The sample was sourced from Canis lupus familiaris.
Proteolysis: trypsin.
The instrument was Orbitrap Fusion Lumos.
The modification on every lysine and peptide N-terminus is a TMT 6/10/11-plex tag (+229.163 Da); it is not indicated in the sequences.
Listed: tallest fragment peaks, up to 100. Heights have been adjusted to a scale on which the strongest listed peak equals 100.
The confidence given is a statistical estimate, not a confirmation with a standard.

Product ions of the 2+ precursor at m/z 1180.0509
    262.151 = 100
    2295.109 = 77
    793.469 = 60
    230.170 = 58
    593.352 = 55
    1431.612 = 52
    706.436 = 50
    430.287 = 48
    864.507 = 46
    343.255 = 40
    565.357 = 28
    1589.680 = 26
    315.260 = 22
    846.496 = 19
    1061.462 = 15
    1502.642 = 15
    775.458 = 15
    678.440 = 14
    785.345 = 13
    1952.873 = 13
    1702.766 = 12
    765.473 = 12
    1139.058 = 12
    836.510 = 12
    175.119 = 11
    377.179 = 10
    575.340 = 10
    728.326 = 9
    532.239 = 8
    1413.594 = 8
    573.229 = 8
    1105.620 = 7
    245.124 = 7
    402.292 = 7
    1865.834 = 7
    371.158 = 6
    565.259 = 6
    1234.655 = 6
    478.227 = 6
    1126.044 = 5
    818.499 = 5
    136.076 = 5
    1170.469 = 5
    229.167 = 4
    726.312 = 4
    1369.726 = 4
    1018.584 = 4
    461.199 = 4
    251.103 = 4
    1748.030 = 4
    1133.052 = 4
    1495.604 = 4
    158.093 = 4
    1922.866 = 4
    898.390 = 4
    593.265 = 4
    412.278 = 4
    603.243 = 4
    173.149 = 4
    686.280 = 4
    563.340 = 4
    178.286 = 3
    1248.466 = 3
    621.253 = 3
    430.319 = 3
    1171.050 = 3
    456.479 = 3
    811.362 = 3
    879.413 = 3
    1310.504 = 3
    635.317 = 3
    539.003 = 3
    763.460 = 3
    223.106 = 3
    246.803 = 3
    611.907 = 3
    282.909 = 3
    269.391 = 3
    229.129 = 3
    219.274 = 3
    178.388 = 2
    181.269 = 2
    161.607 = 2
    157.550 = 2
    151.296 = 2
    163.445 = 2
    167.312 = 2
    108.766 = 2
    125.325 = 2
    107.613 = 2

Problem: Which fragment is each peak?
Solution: 136.076 Y immonium, 158.093 y1-17, 175.119 y1, 223.106 internal SY-28, 230.170 tag ion, 245.124 y2-17, 251.103 internal SY, 262.151 y2, 315.260 a1, 343.255 b1, 371.158 internal PGSE, 377.179 y3, 402.292 a2, 412.278 b2-18, 430.287 b2, 461.199 y4-17, 478.227 y4, 565.259 y5, 565.357 a3, 575.340 b3-18, 593.352 b3, 621.253 internal PGSEYS, 678.440 a4, 706.436 b4, 728.326 y6, 765.473 a5, 775.458 b5-18, 793.469 b5, 811.362 y7-64, 836.510 a6, 846.496 b6-18, 864.507 b6, 898.390 y8-64, 1018.584 b8, 1061.462 y9-64, 1105.620 b9, 1171.050 precursor-18(2+), 1234.655 b10, 1431.612 y13-64, 1495.604 y13, 1502.642 y14-64, 1589.680 y15-64, 1702.766 y16-64, 1865.834 y17-64

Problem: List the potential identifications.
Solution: LSYLSAPGSEYSM(ox)YSTDSR (high)

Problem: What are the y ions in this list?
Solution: y1, y2, y3, y4, y5, y6 and y13.

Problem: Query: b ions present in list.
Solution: b1, b2, b3, b4, b5, b6, b8, b9 and b10.

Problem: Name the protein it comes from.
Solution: Tight junction protein 1 (TJP1, O97758), residues 819 to 837.